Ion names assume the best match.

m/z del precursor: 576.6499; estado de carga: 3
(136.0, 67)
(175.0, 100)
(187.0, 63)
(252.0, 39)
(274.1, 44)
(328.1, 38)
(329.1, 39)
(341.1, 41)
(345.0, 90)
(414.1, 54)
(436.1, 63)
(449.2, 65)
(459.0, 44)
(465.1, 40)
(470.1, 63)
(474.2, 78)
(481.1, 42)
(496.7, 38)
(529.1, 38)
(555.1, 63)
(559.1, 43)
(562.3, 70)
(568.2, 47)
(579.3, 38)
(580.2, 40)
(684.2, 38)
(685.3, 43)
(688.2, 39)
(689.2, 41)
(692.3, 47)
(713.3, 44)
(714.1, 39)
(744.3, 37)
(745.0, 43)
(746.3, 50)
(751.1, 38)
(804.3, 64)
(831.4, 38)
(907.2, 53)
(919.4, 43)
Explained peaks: y1+ (175.0), y3+ (449.2), y4+ (562.3), b5-H2O+ (579.3), y12++ (744.3), y6+ (804.3), y7+ (919.4)
Candidate peptides:
1) QLHFALVDIELHHR [0.90]
Mods: none
Chemical formula: C79H122N24O20
Calculated mass: 1726.9267 Da
Mass error: +0.7 ppm
Intensity explained: 21%
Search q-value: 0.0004
Protein: oligopeptidase A (Tery_4649, Q10VV5)
Location: 566-579
Species: Trichodesmium erythraeum
Observed mass: 1726.928 Da

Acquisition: The sample was prepared from Trichodesmium erythraeum IMS101. Conditions of this sample: strain: IMS101. Protease: trypsin. Mass spectrometer used: Orbitrap Fusion. Expect fragment mass errors of up to 0.5 m/z.